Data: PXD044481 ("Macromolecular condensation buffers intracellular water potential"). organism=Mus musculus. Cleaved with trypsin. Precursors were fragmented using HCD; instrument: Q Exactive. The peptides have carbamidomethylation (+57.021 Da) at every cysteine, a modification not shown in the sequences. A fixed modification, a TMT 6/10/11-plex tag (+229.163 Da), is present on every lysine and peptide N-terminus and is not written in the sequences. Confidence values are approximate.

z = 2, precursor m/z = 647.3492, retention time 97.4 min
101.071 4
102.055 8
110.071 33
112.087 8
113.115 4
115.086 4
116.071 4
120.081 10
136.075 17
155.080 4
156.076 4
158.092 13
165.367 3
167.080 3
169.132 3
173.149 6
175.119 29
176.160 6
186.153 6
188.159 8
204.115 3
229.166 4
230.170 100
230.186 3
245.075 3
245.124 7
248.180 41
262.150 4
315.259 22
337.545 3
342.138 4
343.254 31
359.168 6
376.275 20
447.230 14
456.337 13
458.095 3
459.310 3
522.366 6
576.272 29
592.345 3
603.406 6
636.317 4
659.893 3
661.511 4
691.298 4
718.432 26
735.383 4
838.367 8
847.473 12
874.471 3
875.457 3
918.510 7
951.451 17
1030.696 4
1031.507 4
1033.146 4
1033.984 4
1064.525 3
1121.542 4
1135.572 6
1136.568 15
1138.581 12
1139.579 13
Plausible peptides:
1. ILFDEANSR (very likely)
PTMs: only the fixed ones
Formula: C54[13C]4H93N14[15N]O18
From protein: Sentrin-specific protease 6 (Senp6, Q6P7W0)
Organism: Mus musculus
Stretches of unproven order: none
Fragment assignments:
imm E: 102.055
imm R-NH3: 112.087
imm F: 120.081
y1-NH3: 158.092
y1: 175.119
cleaved tag: 230.170
y2-NH3: 245.124
y2: 262.150
a1: 315.259
b1: 343.254
y3-NH3: 359.168
y4: 447.230
b2: 456.337
y5: 576.272
b3: 603.406
y6: 691.298
b4: 718.432
y7: 838.367
b5: 847.473
b6: 918.510
y8: 951.451